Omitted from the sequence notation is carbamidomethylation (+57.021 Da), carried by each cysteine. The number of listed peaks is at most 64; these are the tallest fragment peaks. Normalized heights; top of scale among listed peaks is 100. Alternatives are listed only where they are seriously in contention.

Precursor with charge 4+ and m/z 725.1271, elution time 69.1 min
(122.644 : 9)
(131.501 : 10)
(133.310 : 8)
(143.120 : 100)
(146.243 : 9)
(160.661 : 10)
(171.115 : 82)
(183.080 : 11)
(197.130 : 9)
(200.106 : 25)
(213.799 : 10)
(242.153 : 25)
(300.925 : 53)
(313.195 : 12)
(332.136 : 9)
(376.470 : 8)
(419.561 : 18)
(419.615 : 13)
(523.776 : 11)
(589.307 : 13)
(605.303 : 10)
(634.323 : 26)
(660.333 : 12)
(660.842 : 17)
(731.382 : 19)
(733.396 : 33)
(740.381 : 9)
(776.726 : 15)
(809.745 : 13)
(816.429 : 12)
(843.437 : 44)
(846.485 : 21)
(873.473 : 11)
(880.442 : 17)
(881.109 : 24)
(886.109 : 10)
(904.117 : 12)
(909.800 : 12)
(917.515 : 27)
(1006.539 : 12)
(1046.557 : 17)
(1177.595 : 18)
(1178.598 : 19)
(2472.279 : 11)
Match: GLAQTVDMAHEIGIAAAAMEAIVSDKER
Certainty: almost certain
Modified residues: none
Calculated monoisotopic mass: 2896.4423 Da
Explained intensity: 64%
Bonds covered: 14 of 27
Neutral mass: 2896.479 Da
Residues the ladder does not order: G1-L2, D7-I12, G13-I14, S24-R28
Assigned peaks: y5 (634.323) | y6 (733.396) | y7 (846.485) | y8 (917.515) | y9 (1046.557) | y9 2+ (523.776) | y10 (1177.595) | y10 2+ (589.307) | y12 2+ (660.333) | y14 2+ (731.382) | y16 2+ (816.429) | y22 3+ (776.726) | y23 3+ (809.745) | y24 3+ (843.437) | y25 3+ (886.109) | y26 3+ (909.800) | b2 (171.115) | b3 (242.153) | a2 (143.120) | int. AQ (200.106) | y10 isotope (1178.598)

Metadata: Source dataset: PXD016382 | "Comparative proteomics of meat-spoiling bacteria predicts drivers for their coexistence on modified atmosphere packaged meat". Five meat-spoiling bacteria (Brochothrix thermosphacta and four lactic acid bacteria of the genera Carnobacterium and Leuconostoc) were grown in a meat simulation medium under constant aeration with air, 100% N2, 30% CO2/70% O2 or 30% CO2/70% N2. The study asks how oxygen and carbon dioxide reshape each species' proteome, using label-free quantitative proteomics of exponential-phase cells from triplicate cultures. Sample conditions: material: bacterial cells; medium: meat simulation medium; time: exponential growth phase. The proteins had been digested by trypsin. Instrument: Q Exactive HF-X, HCD.